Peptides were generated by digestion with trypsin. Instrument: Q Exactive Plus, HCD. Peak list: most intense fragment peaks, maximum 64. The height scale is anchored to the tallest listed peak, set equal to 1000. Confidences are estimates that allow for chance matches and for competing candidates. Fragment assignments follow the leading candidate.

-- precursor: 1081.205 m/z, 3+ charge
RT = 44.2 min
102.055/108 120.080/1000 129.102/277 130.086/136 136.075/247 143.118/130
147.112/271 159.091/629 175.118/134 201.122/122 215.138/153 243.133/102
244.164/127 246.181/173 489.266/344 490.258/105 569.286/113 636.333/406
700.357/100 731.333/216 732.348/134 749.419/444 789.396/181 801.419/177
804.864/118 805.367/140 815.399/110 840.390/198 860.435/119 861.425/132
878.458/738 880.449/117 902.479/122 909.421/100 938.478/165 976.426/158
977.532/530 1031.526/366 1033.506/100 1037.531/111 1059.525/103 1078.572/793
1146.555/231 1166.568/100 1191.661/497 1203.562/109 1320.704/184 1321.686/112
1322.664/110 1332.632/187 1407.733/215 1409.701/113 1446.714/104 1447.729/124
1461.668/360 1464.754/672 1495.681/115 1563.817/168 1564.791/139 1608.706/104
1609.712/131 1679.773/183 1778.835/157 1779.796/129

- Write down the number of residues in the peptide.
  The peptide is 28 residues long.

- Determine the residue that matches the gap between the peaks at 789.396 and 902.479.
  The step is 113.083; leucine or isoleucine (L/I) has residue mass 113.084 and matches it.

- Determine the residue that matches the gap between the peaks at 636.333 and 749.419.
  The spacing of 113.086 matches leucine or isoleucine (L/I), whose residue mass is 113.084.

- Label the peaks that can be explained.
  - y1 +K, 147.112
- y2 +V, 246.181
- y4 +NE, 489.266
- y5 +F, 636.333
- y6 +L, 749.419
- y7 +E, 878.458
- y8 +V, 977.532
- y9 +T, 1078.572
- y10 +L, 1191.661
- y11 +E, 1320.704
- y12 +S, 1407.733
- y13 +G, 1464.754
- y14 +V, 1563.817
- b6, 789.396
- b7 +L, 902.479
- b8 +E, 1031.526
- y1-H2O, 129.102
- y1-NH3, 130.086
- y7-NH3, 861.425
- y13-NH3, 1447.729
- b16-NH3^2, 909.421
- a2, 143.118
- internal TV, 201.122
- internal LT, 215.138
- internal LE, 243.133
- E immonium, 102.055
- F immonium, 120.080
- W immonium, 159.091

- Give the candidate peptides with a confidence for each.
  GLWEFRLENGEEFAVGSELTVELFNEVK, firm

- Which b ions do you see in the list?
  b6, b7 and b8.